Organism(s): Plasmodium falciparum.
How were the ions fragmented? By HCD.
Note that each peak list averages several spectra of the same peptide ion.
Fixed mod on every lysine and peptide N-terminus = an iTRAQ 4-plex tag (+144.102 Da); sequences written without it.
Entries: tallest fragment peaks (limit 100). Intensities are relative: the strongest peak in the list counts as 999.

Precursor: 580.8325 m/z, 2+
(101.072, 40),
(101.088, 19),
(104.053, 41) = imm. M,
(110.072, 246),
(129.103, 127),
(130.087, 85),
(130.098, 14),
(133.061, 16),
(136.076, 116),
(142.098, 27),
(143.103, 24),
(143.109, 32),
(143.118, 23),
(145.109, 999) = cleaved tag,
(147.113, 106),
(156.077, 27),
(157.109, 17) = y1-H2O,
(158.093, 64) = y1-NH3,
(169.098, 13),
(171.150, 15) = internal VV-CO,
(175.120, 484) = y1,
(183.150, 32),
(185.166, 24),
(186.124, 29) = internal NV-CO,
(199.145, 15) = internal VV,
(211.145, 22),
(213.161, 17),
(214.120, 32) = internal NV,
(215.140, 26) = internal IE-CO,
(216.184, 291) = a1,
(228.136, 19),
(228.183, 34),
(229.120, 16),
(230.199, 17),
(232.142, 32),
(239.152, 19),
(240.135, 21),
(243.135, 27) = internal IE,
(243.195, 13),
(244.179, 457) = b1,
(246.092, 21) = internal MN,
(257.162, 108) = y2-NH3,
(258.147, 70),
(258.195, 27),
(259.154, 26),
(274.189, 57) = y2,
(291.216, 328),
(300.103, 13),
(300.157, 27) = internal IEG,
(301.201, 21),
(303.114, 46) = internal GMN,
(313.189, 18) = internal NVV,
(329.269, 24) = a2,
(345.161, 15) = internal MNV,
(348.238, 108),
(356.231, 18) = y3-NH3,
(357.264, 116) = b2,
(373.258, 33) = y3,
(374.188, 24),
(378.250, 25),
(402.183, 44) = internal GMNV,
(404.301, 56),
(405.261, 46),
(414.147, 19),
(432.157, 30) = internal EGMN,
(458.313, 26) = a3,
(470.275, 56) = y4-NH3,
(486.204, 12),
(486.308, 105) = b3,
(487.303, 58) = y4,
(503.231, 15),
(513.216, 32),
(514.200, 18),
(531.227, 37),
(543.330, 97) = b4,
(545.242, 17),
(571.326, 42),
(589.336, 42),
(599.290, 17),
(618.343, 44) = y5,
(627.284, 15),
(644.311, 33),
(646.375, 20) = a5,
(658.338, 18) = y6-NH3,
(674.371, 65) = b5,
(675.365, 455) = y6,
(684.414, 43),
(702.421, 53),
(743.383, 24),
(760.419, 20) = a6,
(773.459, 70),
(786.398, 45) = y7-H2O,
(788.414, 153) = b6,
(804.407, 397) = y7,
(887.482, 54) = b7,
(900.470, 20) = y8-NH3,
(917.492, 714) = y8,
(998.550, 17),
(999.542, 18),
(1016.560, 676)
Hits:
1. VIEGMNVVR, probability 99%
Elemental formula: C47[13C]3H89N14[15N]O14S; Monoisotopic mass: 1159.6505 Da; Matched intensity: 63%; Residues whose order the peaks leave open: none